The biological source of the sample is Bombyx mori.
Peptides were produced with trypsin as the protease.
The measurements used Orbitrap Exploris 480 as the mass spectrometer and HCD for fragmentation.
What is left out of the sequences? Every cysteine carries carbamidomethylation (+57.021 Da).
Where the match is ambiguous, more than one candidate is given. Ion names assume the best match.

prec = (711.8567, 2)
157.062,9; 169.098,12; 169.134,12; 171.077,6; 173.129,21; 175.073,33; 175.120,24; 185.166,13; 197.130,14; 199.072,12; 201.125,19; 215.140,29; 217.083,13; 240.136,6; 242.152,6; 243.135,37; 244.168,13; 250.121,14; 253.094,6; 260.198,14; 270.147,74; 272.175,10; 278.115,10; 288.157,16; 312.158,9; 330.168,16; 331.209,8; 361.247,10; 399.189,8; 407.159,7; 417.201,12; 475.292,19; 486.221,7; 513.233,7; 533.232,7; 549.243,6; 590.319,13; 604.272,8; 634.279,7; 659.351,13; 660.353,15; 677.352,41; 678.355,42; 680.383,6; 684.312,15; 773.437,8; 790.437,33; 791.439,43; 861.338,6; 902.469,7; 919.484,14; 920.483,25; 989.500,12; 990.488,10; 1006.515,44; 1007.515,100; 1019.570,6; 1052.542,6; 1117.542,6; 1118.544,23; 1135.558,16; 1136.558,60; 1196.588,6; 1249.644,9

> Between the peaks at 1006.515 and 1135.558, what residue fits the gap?
Spacing 129.043 -> glutamate (E), residue mass 129.043.

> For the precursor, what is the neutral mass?
1421.699 Da, which is the difference m/z − 1.00728 multiplied by 2.

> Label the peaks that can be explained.
y2 260.198, y3 361.247, y4 475.292, y5 590.319, y6 677.352, y7 790.437, y8 919.484, y9 1006.515, y10 1135.558, b2 175.073, b3 288.157, b4 417.201, y10-H2O 1117.542, b2-H2O 157.062, b3-H2O 270.147, b4-H2O 399.189, b5-H2O 486.221, int(SLE-H2O) 312.158, int(SLE) 330.168

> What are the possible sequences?
SSLESELSDNTLK
Confidence in the match: confident, 99%

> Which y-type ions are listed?
y2, y3, y4, y5, y6, y7, y8, y9 and y10.